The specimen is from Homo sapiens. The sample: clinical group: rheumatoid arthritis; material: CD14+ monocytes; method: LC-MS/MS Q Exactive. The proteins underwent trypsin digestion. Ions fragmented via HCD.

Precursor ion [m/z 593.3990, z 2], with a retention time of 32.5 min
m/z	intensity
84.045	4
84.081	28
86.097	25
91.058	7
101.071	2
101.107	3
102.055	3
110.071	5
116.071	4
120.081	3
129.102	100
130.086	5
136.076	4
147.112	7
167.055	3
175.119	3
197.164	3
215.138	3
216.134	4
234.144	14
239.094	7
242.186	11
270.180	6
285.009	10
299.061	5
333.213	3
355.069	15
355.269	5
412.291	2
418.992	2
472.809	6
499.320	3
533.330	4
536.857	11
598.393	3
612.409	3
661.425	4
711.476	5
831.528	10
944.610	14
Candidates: {"IKLGIKSLVSK": 0.50, "IKLGLKSLVSK": 0.50}
Leucine and isoleucine cannot be told apart here.
Precursor neutral mass: 1184.783 Da
Peak identities (best match): 84.081 [Imm-K-NH3], 86.097 [Imm-L/I], 101.107 [Imm-K], 129.102 [y1-H2O], 130.086 [y1-NH3], 147.112 [y1], 216.134 [y2-H2O], 234.144 [y2], 242.186 [b2], 333.213 [y3], 355.269 [b3], 412.291 [b4], 472.809 [y9(2+)], 533.330 [y5], 536.857 [y10(2+)], 661.425 [y6], 831.528 [y8], 944.610 [y9]